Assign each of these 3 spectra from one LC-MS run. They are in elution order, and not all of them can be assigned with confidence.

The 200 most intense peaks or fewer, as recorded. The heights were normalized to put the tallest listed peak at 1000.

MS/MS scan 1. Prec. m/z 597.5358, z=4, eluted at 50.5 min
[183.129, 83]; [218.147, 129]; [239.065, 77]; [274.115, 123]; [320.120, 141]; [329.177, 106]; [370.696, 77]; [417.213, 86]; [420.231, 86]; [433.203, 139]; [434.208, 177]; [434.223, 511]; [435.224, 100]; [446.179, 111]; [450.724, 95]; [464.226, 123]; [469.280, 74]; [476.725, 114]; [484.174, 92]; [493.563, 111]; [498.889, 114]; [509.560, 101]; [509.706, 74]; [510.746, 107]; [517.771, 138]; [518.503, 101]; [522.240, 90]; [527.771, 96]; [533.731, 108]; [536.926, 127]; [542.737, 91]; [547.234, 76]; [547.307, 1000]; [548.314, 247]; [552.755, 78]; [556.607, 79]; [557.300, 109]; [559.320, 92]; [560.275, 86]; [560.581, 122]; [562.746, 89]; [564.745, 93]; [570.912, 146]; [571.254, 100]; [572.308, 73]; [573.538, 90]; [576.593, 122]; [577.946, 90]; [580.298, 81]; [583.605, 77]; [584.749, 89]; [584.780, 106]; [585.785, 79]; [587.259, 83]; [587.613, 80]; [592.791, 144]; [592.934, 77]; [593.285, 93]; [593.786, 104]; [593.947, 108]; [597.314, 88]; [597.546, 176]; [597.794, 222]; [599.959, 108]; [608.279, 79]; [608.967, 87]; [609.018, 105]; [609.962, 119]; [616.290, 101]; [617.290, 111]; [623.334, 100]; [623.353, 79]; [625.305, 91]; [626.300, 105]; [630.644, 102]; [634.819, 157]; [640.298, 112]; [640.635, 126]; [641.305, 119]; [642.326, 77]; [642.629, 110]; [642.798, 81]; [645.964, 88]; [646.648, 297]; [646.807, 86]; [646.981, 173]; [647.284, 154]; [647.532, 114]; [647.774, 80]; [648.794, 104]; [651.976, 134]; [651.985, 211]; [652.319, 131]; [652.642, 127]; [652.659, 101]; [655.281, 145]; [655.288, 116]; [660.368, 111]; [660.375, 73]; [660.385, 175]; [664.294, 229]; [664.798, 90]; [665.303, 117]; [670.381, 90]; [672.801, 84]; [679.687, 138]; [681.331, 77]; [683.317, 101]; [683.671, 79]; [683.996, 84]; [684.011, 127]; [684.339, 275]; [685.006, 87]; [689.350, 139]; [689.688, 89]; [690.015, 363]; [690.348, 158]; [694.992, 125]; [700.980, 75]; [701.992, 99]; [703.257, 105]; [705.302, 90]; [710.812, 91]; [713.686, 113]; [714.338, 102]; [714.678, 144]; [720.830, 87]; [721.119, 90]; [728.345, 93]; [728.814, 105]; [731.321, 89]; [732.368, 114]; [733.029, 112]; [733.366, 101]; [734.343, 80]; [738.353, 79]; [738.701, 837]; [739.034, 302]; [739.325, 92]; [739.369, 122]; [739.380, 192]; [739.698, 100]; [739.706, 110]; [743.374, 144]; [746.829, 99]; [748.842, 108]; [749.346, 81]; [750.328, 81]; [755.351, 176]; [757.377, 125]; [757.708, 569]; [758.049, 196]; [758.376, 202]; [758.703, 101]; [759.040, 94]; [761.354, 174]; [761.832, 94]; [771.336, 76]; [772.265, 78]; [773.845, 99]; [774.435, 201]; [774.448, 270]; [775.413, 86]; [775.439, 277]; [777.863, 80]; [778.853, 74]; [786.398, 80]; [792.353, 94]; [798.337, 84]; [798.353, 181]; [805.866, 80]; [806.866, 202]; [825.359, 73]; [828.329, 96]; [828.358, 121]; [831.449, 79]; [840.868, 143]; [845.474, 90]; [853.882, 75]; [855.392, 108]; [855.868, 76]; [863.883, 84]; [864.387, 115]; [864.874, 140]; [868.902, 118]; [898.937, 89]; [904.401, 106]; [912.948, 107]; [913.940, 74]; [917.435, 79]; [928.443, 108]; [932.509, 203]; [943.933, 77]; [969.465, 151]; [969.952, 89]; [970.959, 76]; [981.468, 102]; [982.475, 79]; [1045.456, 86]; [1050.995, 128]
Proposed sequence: not identified

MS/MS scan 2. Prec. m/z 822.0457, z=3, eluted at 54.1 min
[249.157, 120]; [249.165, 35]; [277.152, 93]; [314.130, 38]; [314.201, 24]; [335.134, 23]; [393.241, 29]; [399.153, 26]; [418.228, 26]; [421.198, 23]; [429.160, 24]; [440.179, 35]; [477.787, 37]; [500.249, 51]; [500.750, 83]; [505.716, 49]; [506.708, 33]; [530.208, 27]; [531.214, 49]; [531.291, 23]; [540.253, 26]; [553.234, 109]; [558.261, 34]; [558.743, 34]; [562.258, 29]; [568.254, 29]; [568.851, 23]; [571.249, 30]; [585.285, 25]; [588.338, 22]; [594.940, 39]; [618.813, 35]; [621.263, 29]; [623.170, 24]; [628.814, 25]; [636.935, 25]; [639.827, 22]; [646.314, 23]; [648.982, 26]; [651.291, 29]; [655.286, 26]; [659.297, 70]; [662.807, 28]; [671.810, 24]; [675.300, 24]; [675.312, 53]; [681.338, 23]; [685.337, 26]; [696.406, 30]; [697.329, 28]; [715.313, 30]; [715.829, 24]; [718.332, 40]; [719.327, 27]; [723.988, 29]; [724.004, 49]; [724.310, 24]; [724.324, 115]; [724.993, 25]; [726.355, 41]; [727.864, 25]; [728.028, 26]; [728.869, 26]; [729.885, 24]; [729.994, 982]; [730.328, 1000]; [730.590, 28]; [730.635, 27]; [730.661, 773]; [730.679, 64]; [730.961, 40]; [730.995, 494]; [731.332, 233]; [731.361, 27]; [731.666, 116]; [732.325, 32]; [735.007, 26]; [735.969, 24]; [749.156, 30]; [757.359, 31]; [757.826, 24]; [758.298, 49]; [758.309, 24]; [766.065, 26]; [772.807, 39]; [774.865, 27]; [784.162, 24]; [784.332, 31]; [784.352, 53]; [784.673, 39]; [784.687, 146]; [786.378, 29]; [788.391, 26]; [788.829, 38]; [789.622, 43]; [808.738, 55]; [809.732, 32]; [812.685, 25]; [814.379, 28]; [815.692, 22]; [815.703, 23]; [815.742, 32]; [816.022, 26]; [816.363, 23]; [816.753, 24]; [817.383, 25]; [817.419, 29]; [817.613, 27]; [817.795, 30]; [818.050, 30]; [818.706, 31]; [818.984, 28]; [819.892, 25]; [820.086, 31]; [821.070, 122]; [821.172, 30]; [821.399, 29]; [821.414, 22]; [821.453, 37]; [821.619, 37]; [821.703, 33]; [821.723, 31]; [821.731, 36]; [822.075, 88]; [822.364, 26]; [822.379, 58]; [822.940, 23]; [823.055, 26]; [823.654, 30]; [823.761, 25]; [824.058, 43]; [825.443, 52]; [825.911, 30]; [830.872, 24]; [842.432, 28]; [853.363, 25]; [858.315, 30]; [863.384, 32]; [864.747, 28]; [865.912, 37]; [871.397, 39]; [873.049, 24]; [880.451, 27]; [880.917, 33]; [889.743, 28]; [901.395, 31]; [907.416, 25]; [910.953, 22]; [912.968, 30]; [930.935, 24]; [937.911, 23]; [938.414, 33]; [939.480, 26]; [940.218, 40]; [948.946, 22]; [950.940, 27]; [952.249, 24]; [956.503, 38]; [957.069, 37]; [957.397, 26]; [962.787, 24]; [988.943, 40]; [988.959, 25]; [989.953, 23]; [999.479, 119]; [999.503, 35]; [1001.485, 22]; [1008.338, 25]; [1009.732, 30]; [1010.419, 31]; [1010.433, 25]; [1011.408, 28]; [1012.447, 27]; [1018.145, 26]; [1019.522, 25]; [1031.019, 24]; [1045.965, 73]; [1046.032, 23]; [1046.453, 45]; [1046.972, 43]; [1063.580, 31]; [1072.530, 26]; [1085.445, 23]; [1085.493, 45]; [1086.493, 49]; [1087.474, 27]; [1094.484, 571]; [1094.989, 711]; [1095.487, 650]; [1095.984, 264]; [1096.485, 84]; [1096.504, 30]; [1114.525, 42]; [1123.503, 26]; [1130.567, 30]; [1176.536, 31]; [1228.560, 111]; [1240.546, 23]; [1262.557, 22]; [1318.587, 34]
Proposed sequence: LYPDTDTPMIDMDMEEIHGLK
ID confidence: tentative, 55%
Assigned peaks:
m/z 249.157: a2
m/z 277.152: b2
m/z 659.297: y11(2+)
m/z 696.406: y6
m/z 715.829: y12(2+)
m/z 729.994: y19(3+)
m/z 730.328: y19(3+) iso1
m/z 730.661: y19(3+) iso2
m/z 730.995: y19(3+) iso3
m/z 784.352: y20(3+)
m/z 784.687: y20(3+) iso1
m/z 825.443: y7
m/z 871.397: y15-H2O(2+)
m/z 937.911: y16(2+)
m/z 938.414: y16(2+) iso1
m/z 939.480: y8-NH3
m/z 956.503: y8
m/z 1045.965: y18(2+)
m/z 1085.493: y19-H2O(2+)
m/z 1094.484: y19(2+)
m/z 1094.989: y19(2+) iso1
m/z 1095.487: y19(2+) iso2
m/z 1095.984: y19(2+) iso3
m/z 1262.557: b11

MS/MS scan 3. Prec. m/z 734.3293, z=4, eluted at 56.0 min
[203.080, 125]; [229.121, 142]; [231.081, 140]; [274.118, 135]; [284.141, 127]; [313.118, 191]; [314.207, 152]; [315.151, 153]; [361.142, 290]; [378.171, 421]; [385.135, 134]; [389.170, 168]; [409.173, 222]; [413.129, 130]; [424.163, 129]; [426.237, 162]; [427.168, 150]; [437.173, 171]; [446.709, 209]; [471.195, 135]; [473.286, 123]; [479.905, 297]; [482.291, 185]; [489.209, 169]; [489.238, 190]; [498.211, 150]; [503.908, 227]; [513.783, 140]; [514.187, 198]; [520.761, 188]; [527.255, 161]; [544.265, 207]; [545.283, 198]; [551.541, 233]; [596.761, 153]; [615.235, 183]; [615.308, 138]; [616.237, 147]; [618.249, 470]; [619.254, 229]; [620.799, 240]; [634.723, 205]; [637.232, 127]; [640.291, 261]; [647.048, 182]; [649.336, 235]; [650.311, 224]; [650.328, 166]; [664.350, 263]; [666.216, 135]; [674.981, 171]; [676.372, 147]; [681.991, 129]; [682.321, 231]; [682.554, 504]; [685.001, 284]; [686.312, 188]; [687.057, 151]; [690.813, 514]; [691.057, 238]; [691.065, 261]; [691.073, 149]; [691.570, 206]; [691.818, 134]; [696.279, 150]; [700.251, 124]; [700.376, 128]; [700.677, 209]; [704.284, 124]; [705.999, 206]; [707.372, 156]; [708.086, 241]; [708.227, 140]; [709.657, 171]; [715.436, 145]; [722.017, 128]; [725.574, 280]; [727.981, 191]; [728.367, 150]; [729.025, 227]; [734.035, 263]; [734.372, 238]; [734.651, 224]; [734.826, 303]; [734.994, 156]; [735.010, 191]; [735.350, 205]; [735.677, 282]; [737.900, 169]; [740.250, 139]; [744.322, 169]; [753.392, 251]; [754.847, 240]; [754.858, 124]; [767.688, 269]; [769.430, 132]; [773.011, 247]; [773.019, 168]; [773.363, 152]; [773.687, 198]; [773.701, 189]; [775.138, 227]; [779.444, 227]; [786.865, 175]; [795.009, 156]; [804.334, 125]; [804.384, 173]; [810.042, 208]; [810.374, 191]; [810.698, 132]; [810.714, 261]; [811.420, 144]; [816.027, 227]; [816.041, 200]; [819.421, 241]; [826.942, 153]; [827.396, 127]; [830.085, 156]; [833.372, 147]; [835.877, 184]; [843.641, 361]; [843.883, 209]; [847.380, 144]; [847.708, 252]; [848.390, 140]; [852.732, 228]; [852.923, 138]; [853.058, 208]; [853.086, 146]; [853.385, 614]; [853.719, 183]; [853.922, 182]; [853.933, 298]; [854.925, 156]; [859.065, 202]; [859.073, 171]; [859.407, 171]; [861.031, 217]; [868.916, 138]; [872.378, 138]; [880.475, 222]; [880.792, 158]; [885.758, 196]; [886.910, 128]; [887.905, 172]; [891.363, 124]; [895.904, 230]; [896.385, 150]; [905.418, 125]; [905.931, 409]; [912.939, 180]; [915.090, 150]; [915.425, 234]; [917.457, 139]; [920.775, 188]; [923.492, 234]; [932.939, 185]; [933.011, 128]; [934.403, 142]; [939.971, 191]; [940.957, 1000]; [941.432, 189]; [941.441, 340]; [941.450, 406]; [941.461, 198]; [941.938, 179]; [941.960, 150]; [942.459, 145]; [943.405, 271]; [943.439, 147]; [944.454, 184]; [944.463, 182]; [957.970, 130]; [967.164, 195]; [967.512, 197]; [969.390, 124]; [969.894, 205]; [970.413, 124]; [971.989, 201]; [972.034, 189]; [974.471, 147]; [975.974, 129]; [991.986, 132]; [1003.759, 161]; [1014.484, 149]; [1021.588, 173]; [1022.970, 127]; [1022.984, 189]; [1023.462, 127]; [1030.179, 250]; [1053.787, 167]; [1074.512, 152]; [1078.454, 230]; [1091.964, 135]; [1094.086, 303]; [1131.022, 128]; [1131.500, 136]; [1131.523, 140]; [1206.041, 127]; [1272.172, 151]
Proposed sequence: unknown

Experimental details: This sample is of Candidatus Lokiarchaeum ossiferum origin. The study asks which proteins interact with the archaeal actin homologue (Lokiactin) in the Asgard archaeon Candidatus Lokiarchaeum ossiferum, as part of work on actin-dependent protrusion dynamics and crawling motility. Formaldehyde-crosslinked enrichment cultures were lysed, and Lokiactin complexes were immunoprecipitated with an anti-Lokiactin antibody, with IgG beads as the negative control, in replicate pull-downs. Experimental condition: material: formaldehyde-crosslinked cell lysate; treatment: IgG beads (control); extract: immunoprecipitation, on-bead digest. Protein cleavage by trypsin. Instrument = timsTOF HT.